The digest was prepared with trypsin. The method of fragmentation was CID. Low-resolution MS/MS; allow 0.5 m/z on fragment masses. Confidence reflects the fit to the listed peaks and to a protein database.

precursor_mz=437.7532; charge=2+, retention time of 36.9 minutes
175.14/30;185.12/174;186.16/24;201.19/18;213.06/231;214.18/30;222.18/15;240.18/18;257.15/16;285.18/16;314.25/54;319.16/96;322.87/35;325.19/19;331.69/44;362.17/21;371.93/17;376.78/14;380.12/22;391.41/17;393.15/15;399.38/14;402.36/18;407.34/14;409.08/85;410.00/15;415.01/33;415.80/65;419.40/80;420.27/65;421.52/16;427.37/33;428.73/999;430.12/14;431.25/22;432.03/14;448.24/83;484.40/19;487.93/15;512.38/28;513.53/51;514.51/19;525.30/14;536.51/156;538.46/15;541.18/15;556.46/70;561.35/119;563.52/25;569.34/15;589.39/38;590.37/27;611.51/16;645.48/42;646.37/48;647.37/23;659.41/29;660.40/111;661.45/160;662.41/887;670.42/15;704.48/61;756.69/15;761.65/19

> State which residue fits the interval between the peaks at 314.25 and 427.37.
Measured gap 113.12 versus residue mass 113.08: a match to leucine or isoleucine (L/I).

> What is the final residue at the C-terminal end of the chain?
R, arginine.

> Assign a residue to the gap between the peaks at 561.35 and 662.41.
A gap of 101.06 fits threonine (T), residue mass 101.05.

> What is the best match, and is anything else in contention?
LVTLEGSR
P(correct): 0.99

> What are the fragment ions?
| m/z | ion |
|---|---|
| 428.73 | parent-H2O++ |
| 662.41 | y(6) |
| 213.06 | b(2) |
| 185.12 | a(2) |
| 561.35 | y(5) |
| 319.16 | y(3) |
| 448.24 | y(4) |
| 556.46 | b(5) |
| 314.25 | b(3) |
| 331.69 | y(6)++ |
| 427.37 | b(4) |
| 175.14 | y(1) |
| 431.25 | y(4)-NH3 |

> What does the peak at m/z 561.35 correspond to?
The peak at m/z 561.35 is y(5): the last 5 residues (LEGSR), charge 1+.

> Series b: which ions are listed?
b2, b3, b4 and b5.

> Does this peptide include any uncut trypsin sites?
Zero missed sites.

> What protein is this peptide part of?
Aminoglycoside 6-adenylyltransferase (aadK, P17585), residues 23 to 30.